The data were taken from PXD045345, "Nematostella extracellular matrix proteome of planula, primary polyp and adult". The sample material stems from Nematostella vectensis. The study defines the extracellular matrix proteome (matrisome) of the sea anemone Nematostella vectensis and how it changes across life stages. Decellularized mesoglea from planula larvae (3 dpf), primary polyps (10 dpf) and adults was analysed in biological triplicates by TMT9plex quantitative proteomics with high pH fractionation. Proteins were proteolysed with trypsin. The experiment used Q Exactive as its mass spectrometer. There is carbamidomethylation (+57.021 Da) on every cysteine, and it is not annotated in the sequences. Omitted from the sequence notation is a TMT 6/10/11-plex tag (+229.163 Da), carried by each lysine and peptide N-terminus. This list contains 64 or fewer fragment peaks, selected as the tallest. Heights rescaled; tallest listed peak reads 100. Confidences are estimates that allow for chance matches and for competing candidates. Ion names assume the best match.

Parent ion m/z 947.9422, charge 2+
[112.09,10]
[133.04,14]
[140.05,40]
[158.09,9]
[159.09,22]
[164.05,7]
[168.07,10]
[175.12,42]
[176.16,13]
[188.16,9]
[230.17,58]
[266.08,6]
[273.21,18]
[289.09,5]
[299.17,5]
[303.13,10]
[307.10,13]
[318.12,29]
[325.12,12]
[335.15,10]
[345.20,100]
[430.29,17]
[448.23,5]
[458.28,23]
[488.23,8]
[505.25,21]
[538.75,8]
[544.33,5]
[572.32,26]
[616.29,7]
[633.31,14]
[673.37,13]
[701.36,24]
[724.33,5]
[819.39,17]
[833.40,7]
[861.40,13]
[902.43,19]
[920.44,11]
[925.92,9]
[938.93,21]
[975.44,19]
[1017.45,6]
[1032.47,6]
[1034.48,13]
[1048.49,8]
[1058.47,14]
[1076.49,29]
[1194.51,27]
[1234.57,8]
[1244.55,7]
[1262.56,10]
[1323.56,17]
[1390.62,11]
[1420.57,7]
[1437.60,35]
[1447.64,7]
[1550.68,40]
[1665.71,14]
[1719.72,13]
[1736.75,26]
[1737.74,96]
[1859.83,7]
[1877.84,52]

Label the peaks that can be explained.
175.12 (y1); 335.15 (y2); 448.23 (y3); 505.25 (y4); 633.31 (y5); 819.39 (y6); 920.44 (y7); 1034.48 (y8); 1194.51 (y9); 1323.56 (y10); 1437.60 (y11); 1550.68 (y12); 345.20 (b1); 458.28 (b2); 572.32 (b3); 701.36 (b4); 861.40 (b5); 975.44 (b6); 1076.49 (b7); 1262.56 (b8); 1390.62 (b9); 1447.64 (b10); 158.09 (y1-17); 318.12 (y2-17); 488.23 (y4-17); 616.29 (y5-17); 902.43 (y7-18); 1017.45 (y8-17); 1420.57 (y11-17); 1058.47 (b7-18); 1244.55 (b8-18); 430.29 (a2); 544.33 (a3); 673.37 (a4); 833.40 (a5); 1048.49 (a7); 1234.57 (a8); 938.93 (p-18^2+); 299.17 (internal QGL); 112.09 (Imm-R-17); 133.04 (Imm-C(cam)); 159.09 (Imm-W); 230.17 (whole tag)

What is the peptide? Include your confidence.
DINECNTWQGLCR
Conf.: confident

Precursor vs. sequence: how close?
The theoretical value, m/z 947.9405, yields a relative error of +1.8 ppm.

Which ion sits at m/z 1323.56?
Assignment for m/z 1323.56: y10, i.e. the last 10 residues (ECNTWQGLCR), charge 1+.

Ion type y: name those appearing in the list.
y1, y2, y3, y4, y5, y6, y7, y8, y9, y10, y11 and y12.